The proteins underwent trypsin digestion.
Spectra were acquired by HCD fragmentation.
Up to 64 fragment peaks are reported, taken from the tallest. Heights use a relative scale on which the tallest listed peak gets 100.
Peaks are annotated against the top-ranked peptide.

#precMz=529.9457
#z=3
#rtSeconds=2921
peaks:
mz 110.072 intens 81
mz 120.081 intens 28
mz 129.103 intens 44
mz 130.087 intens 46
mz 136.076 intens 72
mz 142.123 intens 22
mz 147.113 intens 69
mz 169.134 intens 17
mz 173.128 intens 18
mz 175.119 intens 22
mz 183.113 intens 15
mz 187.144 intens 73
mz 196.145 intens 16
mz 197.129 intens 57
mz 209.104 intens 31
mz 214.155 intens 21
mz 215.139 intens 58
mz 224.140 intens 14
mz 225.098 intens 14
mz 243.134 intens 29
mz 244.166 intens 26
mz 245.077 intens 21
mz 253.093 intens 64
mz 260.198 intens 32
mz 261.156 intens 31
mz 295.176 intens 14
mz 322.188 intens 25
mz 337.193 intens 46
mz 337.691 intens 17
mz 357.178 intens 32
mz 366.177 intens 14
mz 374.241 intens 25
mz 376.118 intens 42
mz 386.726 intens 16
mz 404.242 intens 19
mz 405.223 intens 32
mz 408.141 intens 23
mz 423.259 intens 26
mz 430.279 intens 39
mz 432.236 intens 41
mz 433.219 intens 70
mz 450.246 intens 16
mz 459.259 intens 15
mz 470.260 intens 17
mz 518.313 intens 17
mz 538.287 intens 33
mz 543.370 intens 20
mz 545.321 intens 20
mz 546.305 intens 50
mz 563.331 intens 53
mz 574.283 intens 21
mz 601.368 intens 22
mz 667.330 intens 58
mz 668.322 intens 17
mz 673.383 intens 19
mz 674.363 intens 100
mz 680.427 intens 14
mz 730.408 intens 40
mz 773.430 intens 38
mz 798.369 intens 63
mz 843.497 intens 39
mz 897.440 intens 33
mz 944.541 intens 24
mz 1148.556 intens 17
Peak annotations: 110.072 immonium H | 129.103 y(1)-H2O | 130.087 y(1)-NH3 | 136.076 immonium Y | 147.113 y(1) | 209.104 int(AH) | 214.155 a(2) | 224.140 b(2)-H2O | 245.077 int(ED) | 260.198 y(2) | 295.176 b(3)-H2O | 322.188 int(LAH) | 337.193 b(6)-H2O²⁺ | 376.118 int(MED) | 386.726 b(7)-H2O²⁺ | 408.141 int(EDY) | 423.259 y(3) | 432.236 b(4)-H2O | 433.219 b(4)-NH3 | 450.246 b(4) | 538.287 y(4) | 545.321 b(5)-H2O | 546.305 b(5)-NH3 | 563.331 b(5) | 574.283 b(10)-H2O²⁺ | 667.330 y(5) | 673.383 b(6)-H2O | 674.363 b(6)-NH3 | 773.430 b(7)-NH3 | 798.369 y(6) | 897.440 y(7)
Hits:
- QLAHLQVMEDYIK (confident)
Mods: none
Precursor mass error: +1.6 ppm
Explained intensity: 58%
Bond coverage: 9 of 12
Precursor neutral mass: 1586.815 Da